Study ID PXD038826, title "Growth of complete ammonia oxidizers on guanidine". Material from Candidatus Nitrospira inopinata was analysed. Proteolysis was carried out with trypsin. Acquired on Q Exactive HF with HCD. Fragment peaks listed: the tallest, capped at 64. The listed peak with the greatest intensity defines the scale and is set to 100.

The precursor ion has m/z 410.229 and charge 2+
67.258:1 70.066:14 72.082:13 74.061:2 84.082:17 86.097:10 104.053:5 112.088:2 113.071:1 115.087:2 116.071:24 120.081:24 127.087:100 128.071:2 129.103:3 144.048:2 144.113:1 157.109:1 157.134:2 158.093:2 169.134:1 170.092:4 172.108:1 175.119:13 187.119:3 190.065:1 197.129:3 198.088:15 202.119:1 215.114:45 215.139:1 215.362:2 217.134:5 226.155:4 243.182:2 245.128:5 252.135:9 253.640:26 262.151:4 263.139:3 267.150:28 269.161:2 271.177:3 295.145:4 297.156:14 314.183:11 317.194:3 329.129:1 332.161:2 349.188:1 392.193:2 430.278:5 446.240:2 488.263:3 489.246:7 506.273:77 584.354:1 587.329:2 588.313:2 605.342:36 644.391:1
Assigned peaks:
m/z 70.066: immonium P
m/z 74.061: immonium T
m/z 112.088: immonium R-NH3
m/z 120.081: immonium F
m/z 144.113: a_1
m/z 157.109: y_1-H2O
m/z 158.093: y_1-NH3
m/z 175.119: y_1
m/z 215.114: y_2-NH3
m/z 252.135: b_2-NH3
m/z 267.150: y_5-H2O(2+)
m/z 269.161: b_2
m/z 588.313: b_5
Possible sequences:
1) K[Carbamyl]PTFAGR (0.85)
2) [Carbamyl]-KPTFAGR (0.05)
Chemical formula: C36H58N12O10 | Theoretical neutral mass: 818.4399 Da | Intensity explained: 25% | Organism: Candidatus Nitrospira